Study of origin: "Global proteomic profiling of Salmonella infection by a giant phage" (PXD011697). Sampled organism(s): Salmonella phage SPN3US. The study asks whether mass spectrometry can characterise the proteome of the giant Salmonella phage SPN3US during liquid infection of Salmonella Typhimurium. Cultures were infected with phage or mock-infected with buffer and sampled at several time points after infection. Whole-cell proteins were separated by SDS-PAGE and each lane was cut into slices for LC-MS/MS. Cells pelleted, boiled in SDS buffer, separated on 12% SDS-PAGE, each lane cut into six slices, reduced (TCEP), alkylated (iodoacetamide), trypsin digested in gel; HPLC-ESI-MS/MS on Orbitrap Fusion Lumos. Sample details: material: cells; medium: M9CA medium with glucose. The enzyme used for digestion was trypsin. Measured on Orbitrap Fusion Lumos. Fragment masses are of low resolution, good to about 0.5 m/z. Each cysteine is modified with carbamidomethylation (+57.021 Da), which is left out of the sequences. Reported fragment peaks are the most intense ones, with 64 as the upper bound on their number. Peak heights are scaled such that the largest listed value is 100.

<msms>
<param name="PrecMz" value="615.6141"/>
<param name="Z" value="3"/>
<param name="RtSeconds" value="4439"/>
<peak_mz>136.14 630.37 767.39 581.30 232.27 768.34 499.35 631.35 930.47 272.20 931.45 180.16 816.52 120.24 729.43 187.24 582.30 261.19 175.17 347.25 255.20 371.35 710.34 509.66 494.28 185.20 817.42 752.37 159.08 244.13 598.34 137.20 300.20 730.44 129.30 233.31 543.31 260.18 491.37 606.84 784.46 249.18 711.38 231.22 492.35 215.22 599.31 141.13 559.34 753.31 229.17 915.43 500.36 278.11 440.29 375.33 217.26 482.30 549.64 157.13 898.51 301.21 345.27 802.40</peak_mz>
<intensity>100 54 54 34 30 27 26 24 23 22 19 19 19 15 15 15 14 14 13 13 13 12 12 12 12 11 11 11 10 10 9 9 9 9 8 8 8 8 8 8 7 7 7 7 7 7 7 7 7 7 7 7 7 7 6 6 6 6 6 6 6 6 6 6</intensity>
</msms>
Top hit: GTNETLADLYGESFDGR
How sure: almost certain, 99%
Close rivals: none in contention
Mods: none
Formula: C78H117N21O31
Calculated mass: 1843.8224 Da
Precursor error: -1.1 ppm
Intensity explained: 48%
Cleavages seen: 10 of 16
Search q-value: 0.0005
Organism: Salmonella phage
Precursor neutral mass: 1843.820 Da
Ions assigned: y1 at 175.17; y2 at 232.27; y3 at 347.25; y4 at 494.28; y5 at 581.30; y6 at 710.34; y7 at 767.39; y8 at 930.47; b2 at 159.08; b8 at 802.40; b9 at 915.43; y1-H2O at 157.13; y2-NH3 at 215.22; b2-H2O at 141.13; b3-H2O at 255.20; b6-H2O at 598.34; b8-H2O at 784.46; b9-NH3 at 898.51; b11-H2O 2+ at 559.34; imm F at 120.24; imm Y at 136.14; y5 13C at 582.30; y6 13C at 711.38; y7 13C at 768.34